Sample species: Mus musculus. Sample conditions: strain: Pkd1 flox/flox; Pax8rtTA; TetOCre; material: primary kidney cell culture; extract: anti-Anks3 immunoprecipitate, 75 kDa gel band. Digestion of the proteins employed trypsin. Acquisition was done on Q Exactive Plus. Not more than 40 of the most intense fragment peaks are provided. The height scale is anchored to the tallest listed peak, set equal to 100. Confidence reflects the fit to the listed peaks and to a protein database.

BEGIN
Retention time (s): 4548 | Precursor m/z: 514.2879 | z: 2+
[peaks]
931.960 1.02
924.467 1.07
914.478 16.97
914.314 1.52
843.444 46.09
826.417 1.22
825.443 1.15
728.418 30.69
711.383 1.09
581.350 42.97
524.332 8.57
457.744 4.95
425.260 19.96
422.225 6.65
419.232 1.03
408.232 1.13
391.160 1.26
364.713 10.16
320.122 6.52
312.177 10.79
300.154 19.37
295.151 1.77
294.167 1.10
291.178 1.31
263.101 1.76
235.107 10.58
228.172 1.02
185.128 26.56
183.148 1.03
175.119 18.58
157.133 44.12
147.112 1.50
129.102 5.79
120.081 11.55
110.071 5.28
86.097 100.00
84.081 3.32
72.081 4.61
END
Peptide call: LADFGVLHR
ID confidence: 99%
Monoisotopic mass: 1026.5611 Da
Cleavages seen: 8 of 8
Neutral mass: 1026.561 Da
Fragment matches:
86.097,L/I immonium
843.444,y7
157.133,a2
581.350,y5
728.418,y6
185.128,b2
425.260,y3
300.154,b3
175.119,y1
914.478,y8
120.081,F immonium
312.177,y2
235.107,internal-DF-CO
364.713,y6^2
524.332,y4
422.225,y7^2
320.122,internal-DFG
110.071,H immonium
457.744,y8^2
72.081,V immonium
295.151,y2-NH3
263.101,internal-DF
291.178,y5^2
391.160,internal-ADFG
826.417,y7-NH3
408.232,y3-NH3
294.167,y2-H2O